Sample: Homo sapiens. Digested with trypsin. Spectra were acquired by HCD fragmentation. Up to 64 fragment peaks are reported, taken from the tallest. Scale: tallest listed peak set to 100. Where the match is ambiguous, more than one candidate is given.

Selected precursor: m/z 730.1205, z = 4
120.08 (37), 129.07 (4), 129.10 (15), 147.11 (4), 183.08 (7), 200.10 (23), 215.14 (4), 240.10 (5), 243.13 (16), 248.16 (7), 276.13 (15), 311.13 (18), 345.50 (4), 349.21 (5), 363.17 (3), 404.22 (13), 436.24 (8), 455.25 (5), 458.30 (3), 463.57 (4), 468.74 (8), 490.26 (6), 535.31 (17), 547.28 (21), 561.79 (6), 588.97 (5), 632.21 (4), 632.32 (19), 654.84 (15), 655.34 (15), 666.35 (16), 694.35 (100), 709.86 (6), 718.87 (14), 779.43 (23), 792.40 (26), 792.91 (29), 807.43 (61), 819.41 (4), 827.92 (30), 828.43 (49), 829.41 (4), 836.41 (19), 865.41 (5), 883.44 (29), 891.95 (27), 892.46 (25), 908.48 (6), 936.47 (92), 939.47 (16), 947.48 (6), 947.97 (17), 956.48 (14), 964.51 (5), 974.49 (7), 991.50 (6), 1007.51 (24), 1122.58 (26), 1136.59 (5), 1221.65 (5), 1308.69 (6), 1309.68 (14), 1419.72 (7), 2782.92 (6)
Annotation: y1 147.11, y2 248.16, y3 349.21, y4 436.24, y5 535.31, y7 836.41, y8 964.51, y10 1122.58, y10^2 561.79, y11 1221.65, y12 1308.69, y12^2 654.84, y13^2 718.87, y14^2 792.40, y15^2 827.92, y16^2 891.95, y18^2 991.50, b3 490.26, b4 547.28, b5 694.35, b6 807.43, b6^2 404.22, b7 936.47, b7^2 468.74, b8 1007.51, b10^2 632.32, y1-H2O 129.10, y8-NH3 947.48, y13-NH3 1419.72, y13-H2O^2 709.86, y15-NH3^2 819.41, y16-NH3^2 883.44, a5 666.35, a6 779.43, a7 908.48, internal-AQ 200.10, internal-LE-CO 215.14, internal-LE 243.13, internal-FQ 276.13, internal-FQS 363.17, imm. F 120.08, y12^2 13C 655.34, y14^2 13C 792.91, y15^2 13C 828.43
Candidate: RWFGFLEAQQAFQSVGTKWDVSTTK (prob. 0.99)
Modified residues: none | Calculated mass: 2916.4559 Da | Matched intensity: 84% | Protein: Bifunctional glutamate/proline--tRNA ligase (EPRS1, P07814) | Protein positions: 149-173 | Organism: Homo sapiens